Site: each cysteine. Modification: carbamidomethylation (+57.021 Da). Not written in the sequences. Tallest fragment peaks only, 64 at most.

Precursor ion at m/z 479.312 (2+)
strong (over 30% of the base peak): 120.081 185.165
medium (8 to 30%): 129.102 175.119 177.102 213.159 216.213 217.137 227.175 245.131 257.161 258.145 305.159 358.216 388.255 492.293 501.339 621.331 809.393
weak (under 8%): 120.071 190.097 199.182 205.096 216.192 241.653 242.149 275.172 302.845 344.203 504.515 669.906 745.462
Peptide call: LVMLLLQK
Estimated confidence: very strong
Share of listed intensity explained: 31%
Cleavages seen: 5 of 7
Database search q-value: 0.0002
From protein: Aspartate--ammonia ligase (asnA, B4F0D5)
Fragment ions: 275.172 [y2], 388.255 [y3], 501.339 [y4], 745.462 [y6], 213.159 [b2], 344.203 [b3], 129.102 [y1-H2O], 257.161 [y2-H2O], 258.145 [y2-NH3], 185.165 [a2], 358.216 [int(MLL)]

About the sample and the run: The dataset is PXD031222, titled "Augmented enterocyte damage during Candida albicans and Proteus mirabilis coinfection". Species listed for the study: Candida albicans and Proteus mirabilis HI4320. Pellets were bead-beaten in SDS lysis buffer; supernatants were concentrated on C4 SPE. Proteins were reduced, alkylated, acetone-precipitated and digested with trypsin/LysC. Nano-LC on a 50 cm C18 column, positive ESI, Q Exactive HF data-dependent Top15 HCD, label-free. Digest: trypsin. The spectra were recorded on Q Exactive HF.